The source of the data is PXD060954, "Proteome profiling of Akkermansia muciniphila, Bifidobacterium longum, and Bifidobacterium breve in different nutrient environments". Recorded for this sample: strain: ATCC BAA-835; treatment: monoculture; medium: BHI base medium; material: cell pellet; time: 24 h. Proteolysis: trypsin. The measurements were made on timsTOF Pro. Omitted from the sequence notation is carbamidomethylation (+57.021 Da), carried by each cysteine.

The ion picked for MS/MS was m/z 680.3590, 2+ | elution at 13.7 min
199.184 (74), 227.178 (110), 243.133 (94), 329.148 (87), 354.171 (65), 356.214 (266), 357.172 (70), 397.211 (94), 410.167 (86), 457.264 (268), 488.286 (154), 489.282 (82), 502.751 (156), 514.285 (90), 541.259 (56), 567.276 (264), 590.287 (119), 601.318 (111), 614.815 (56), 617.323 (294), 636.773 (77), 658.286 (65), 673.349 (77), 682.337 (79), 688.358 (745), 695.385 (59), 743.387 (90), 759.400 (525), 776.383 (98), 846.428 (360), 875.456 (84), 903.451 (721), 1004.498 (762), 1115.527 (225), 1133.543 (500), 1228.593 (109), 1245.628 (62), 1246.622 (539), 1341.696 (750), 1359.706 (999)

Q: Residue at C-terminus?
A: Arginine, written R.

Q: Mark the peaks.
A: y4 (488.286), y5 +E (617.323), y6 +A (688.358), y7 +A (759.400), y8 +S (846.428), y9 +G (903.451), y10 +T (1004.498), y10++ (502.751), y11 +E (1133.543), y11++ (567.276), y12 +L (1246.622), b2 +IL (227.178), b3 +E (356.214), b4 +T (457.264), b5 +G (514.285), b6 +S (601.318), b8 +AA (743.387), y11-H2O (1115.527), y12-H2O (1228.593), y12-H2O++ (614.815), a2 (199.184), p (1359.706), internal LE (243.133)

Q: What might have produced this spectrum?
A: {"ILETGSAAELEAR": 0.99}

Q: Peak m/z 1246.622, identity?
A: The ion at m/z 1246.622 is y12, corresponding to the last 12 residues (LETGSAAELEAR), charge 1+.

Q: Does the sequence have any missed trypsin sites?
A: None present.